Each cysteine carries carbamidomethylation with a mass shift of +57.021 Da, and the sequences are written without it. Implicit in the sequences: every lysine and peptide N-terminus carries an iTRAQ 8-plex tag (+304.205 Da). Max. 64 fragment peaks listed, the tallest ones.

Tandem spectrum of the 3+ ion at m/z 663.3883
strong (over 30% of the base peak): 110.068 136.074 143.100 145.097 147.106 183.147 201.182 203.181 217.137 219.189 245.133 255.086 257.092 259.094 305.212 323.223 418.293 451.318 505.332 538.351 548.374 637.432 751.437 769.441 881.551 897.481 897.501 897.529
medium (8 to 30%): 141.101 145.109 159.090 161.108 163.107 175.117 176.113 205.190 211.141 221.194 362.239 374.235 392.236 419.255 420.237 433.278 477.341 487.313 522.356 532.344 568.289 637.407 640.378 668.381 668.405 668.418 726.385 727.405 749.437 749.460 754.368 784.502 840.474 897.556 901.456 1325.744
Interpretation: SLYTAGPLPFVSK
Est. probability: 0.99
Lower-ranked matches: n/a
PTMs: only the fixed ones
Backbone bonds with an ion: 10 of 12
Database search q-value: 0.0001
Marked peaks:
- imm(Y), 136.074
- intact tag, 305.212
- y1, 451.318
- a2, 477.341
- b2-H2O, 487.313
- b2, 505.332
- y2, 538.351
- y3, 637.407
- b3, 668.381
- b4-H2O, 751.437
- b4, 769.441
- y4, 784.502
- b5, 840.474
- y5, 881.551
- b6, 897.501

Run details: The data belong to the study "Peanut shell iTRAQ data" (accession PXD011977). Sample species: Arachis hypogaea. Conditions of this sample: run type: fraction series; material: shell; extract: high-pH reversed-phase peptide fraction; itraq channels: mixed treatment conditions. Proteins were cut into peptides with trypsin. Instrument of acquisition: TripleTOF 5600.